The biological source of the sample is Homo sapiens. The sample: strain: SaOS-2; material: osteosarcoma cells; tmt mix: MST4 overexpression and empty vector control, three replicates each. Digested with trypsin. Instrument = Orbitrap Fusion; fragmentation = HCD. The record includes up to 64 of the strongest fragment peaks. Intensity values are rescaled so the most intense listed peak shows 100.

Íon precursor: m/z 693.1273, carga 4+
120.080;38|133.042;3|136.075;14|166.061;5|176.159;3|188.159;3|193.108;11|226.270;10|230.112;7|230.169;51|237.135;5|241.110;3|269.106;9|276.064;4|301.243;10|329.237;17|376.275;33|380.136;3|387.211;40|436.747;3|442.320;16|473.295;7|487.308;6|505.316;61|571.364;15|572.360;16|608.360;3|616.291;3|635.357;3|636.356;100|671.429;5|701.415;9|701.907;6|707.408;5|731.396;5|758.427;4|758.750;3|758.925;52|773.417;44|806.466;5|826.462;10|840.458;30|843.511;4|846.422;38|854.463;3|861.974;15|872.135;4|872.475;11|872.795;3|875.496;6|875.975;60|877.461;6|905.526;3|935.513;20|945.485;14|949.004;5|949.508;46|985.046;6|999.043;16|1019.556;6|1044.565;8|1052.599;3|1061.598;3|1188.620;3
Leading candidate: [TMT6plex]-VIEC[Carbamidomethyl]DVVK[TMT6plex]DYAFVHMEK[TMT6plex] 99%
Chemical formula: C117[13C]12H204N25[15N]3O34S2
Intensity explained: 83%
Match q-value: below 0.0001
Organism: Homo sapiens
Measured neutral mass: 2768.480 Da
Peaks accounted for:
120.080;38 Imm-F|133.042;3 Imm-C(cam)|136.075;14 Imm-Y|166.061;5 unassigned|176.159;3 unassigned|188.159;3 unassigned|193.108;11 unassigned|226.270;10 unassigned|230.112;7 unassigned|230.169;51 whole tag|237.135;5 internal VH|241.110;3 internal HM-CO|269.106;9 internal HM|276.064;4 internal C[Carbamidomethyl]D|301.243;10 a1|329.237;17 b1|376.275;33 y1|380.136;3 unassigned|387.211;40 y4++|436.747;3 y5++|442.320;16 b2|473.295;7 internal K[TMT6plex]D|487.308;6 y2-H2O|505.316;61 y2|571.364;15 b3|572.360;16 internal VK[TMT6plex]D|608.360;3 unassigned|616.291;3 unassigned|635.357;3 unassigned|636.356;100 y3|671.429;5 internal DVVK[TMT6plex]|701.415;9 b8++|701.907;6 unassigned|707.408;5 unassigned|731.396;5 b4|758.427;4 unassigned|758.750;3 unassigned|758.925;52 b9++|773.417;44 y4|806.466;5 unassigned|826.462;10 unassigned|840.458;30 b10++|843.511;4 unassigned|846.422;38 b5|854.463;3 y5-H2O|861.974;15 unassigned|872.135;4 unassigned|872.475;11 y5|872.795;3 unassigned|875.496;6 unassigned|875.975;60 b11++|877.461;6 unassigned|905.526;3 unassigned|935.513;20 unassigned|945.485;14 b6|949.004;5 unassigned|949.508;46 b12++|985.046;6 unassigned|999.043;16 b13++|1019.556;6 y6|1044.565;8 b7|1052.599;3 unassigned|1061.598;3 unassigned|1188.620;3 b16-H2O++